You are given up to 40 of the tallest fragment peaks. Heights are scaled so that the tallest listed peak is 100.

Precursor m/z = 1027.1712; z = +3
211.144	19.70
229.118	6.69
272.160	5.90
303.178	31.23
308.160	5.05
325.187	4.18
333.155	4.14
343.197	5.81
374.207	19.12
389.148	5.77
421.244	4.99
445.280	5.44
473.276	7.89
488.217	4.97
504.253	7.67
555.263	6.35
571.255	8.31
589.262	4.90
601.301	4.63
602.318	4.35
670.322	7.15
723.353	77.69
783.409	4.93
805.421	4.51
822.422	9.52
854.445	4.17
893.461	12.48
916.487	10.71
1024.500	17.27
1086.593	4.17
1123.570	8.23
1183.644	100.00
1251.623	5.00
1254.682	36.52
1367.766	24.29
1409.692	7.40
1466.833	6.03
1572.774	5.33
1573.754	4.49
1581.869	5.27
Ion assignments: 229.118: b2, 303.178: y2, 308.160: b3-H2O, 333.155: int. ANF, 374.207: int. PIY, 421.244: b4-H2O, 473.276: int. VPIY, 555.263: y4, 602.318: b5, 723.353: y6, 822.422: y7, 893.461: y8, 1024.500: y9, 1123.570: y10, 1251.623: y12, 1409.692: y14
Call: EVPIYVANFVLM(+15.99)DYGTGAVMAVPAHDQR
Match probability: 90%
Could also be: none in contention
Molecular formula: C138H211N35O41S2 | Precursor error: -0.8 ppm | Backbone bonds with an ion: 11 of 27 | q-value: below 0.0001
Further peaks fit a co-eluting peptide: TVAAMDVLAPGIGEIIGGSQR, 2+, precursor 1028.05. Ions: 272.160: b3, 343.197: b4, 504.253: y5, 589.262: b6, 916.487: y9, 1086.593: y11, 1183.644: y12, 1254.682: y13, 1367.766: y14, 1466.833: y15, 1581.869: y16

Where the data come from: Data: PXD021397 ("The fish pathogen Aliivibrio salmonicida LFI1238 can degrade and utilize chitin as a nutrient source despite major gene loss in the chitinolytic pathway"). organism=Aliivibrio salmonicida LFI1238. Sample details: strain: LFI1238; medium: minimal medium with 1% beta-chitin as sole carbon source; time: mid-exponential phase. Proteins were proteolysed with trypsin. Run on Q Exactive, fragmented with HCD.